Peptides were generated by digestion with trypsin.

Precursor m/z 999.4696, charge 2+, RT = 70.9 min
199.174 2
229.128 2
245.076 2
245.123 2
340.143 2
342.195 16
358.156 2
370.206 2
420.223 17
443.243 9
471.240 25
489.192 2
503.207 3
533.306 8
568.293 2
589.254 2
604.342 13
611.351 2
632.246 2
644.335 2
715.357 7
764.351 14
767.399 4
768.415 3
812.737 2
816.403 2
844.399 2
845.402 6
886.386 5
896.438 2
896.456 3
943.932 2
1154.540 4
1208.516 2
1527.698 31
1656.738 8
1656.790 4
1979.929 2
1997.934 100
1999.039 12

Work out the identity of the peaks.
420.223	y3 +C(+57.02)LK
533.306	y4 +I
604.342	y5 +A
767.399	y6 +Y
896.456	y7 +E
1154.540	y9 +EE
1527.698	y12 +PFE
764.351	y12++
1656.738	y13 +E
886.386	y14++ +D
342.195	b3 +ILD
471.240	b4 +E
568.293	b5 +P
715.357	b6 +F
844.399	b7 +E
443.243	a4
816.403	a7
1997.934	p
245.076	internal DE
358.156	internal LDE
489.192	internal DEPF
503.207	internal EPFE
632.246	internal PFEEE

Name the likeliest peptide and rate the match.
ILDEPFEEEEYAIC(+57.02)LK - 0.99